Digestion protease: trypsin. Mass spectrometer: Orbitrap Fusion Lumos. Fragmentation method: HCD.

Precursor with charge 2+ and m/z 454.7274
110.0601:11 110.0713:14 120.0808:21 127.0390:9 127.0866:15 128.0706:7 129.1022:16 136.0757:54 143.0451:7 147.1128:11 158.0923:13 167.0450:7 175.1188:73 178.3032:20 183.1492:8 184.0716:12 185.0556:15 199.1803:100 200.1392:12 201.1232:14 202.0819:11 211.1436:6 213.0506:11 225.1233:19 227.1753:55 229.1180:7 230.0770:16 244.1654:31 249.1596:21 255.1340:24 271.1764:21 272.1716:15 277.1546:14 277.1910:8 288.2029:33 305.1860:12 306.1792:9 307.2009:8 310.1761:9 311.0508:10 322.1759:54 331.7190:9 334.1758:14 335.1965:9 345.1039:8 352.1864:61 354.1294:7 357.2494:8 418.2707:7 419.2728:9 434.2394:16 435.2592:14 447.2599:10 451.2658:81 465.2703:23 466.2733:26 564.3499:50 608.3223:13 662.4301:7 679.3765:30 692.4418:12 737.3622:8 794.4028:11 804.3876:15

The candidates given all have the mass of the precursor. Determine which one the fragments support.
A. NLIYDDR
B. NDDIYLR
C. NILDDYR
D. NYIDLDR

B; NDDIYLR. Matching b and y ions: 2 for A, 8 for B, 2 for C and 2 for D.

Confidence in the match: firm
Fragment assignments:
y1 175.1188
y2 288.2029
y3 451.2658
y4 564.3499
y5 679.3765
y6 794.4028
b2 230.0770
b3 345.1039
y1-NH3 158.0923
y2-NH3 271.1764
y3-NH3 434.2394
b2-NH3 213.0506
a2 202.0819
imm. Y 136.0757